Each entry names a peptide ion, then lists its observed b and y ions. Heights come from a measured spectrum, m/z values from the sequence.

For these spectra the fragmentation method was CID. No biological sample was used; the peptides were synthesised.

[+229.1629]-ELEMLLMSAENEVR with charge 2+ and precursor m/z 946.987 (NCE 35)
274.187|8 [y2] 359.213|31 [b1] 472.297|26 [b2] 517.273|28 [y4] 601.339|69 [b3]
646.315|8 [y5] 646.820|3 [y11^2+] 717.353|21 [y6] 732.380|77 [b4] 767.884|8 [y13^2+]
804.385|51 [y7] 845.464|100 [b5] 935.425|46 [y8] 958.548|69 [b6] 1048.509|74 [y9]
1089.589|44 [b7] 1161.593|44 [y10] 1176.621|23 [b8] 1247.658|3 [b9] 1292.634|51 [y11]
1376.700|18 [b10] 1421.676|26 [y12] 1490.743|5 [b11] 1534.760|28 [y13] 1619.786|21 [b12]
1718.854|8 [b13]

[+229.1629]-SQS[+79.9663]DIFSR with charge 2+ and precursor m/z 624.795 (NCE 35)
262.151|7 [y2] 317.202|4 [b1] 409.219|27 [y3] 445.261|6 [b2] 522.303|100 [y4]
612.259|5 [b3] 637.330|32 [y5] 727.286|39 [b4] 804.329|4 [y6] 840.370|21 [b5]
987.439|10 [b6] 1074.471|1 [b7]

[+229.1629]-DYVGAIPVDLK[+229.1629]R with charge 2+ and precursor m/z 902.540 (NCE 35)
345.197|25 [b1] 478.808|4 [y6^2+] 508.260|26 [b2] 532.377|2 [y2] 535.350|2 [y7^2+]
570.869|1 [y8^2+] 599.379|6 [y9^2+] 607.329|26 [b3] 645.461|89 [y3] 648.914|2 [y10^2+]
664.350|17 [b4] 730.445|75 [y11^2+] 735.387|71 [b5] 760.488|9 [y4] 815.484|14 [b11^2+]
848.472|86 [b6] 859.556|6 [y5] 945.524|2 [b7] 956.609|100 [y6] 1044.593|4 [b8]
1069.693|14 [y7] 1140.730|9 [y8] 1159.620|46 [b9] 1197.752|45 [y9] 1272.704|2 [b10]
1296.820|12 [y10] 1459.883|15 [y11] 1629.962|7 [b11]

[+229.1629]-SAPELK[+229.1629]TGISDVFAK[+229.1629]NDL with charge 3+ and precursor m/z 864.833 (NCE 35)
317.202|8 [b1] 388.239|14 [b2] 542.842|19 [b6^2+] 593.366|11 [b7^2+] 614.335|17 [b4]
621.877|28 [b8^2+] 678.419|39 [b9^2+] 718.430|11 [y4] 721.935|8 [b10^2+] 727.419|6 [b5]
779.448|100 [b11^2+] 789.467|25 [y5] 828.982|22 [b12^2+] 902.516|22 [b13^2+] 933.540|6 [y13^2+]
936.535|25 [y6] 938.035|19 [b14^2+] 990.083|19 [y14^2+] 1035.604|50 [y7] 1103.130|33 [y16^2+]
1116.664|8 [b15^2+] 1138.649|19 [y17^2+] 1150.631|8 [y8] 1173.685|6 [b16^2+] 1237.663|22 [y9]
1350.747|3 [y10] 1407.768|8 [y11] 1508.816|8 [y12]

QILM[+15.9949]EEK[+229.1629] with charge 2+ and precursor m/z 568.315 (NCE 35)
242.150|13 [b2] 355.234|10 [b3] 376.276|95 [y1] 391.202|82 [y4^2+] 447.744|87 [y5^2+]
502.269|15 [b4] 504.286|21 [y6^2+] 505.318|79 [y2] 631.312|13 [b5] 634.361|100 [y3]
760.355|13 [b6] 781.396|38 [y4] 894.480|49 [y5]

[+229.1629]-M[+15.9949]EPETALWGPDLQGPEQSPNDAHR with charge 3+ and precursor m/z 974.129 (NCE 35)
383.215|29 [y3] 604.276|29 [y11^2+] 709.338|57 [y6] 724.847|29 [y13^2+] 796.370|57 [y7]
830.887|29 [y15^2+] 859.398|57 [y16^2+] 904.428|43 [b6] 924.428|43 [y8] 1017.512|86 [b7]
1150.524|43 [y10] 1203.592|71 [b8] 1207.545|100 [y11] 1260.613|43 [b9] 1335.604|14 [y12]
1373.634|14 [b23^2+] 1472.693|14 [b11] 1713.836|14 [b13] 1717.789|14 [y16]

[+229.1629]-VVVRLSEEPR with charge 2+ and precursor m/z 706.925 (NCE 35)
272.172|63 [y2] 329.239|4 [b1] 401.214|11 [y3] 428.307|4 [b2] 493.275|1 [y8^2+]
506.821|3 [b7^2+] 527.375|4 [b3] 530.257|2 [y4] 542.809|1 [y9^2+] 571.343|10 [b8^2+]
617.289|4 [y5] 619.869|5 [b9^2+] 683.477|9 [b4] 730.373|4 [y6] 796.561|1 [b5]
883.593|3 [b6] 886.474|1 [y7] 985.543|3 [y8] 1012.635|37 [b7] 1084.611|3 [y9]
1141.678|100 [b8] 1238.731|4 [b9]

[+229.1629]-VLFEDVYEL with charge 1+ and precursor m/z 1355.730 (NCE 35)
442.323|6 [b2] 589.391|7 [b3] 718.434|16 [b4] 833.461|100 [b5] 932.529|68 [b6]
1095.592|60 [b7] 1224.635|89 [b8]

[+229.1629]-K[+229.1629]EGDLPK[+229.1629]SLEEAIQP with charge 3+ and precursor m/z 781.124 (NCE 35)
444.763|26 [b4^2+] 727.427|4 [y11^2+] 728.461|4 [b7^2+] 893.040|9 [b10^2+] 957.561|9 [b11^2+]
993.080|39 [b12^2+] 1049.622|100 [b13^2+] 1113.651|35 [b14^2+]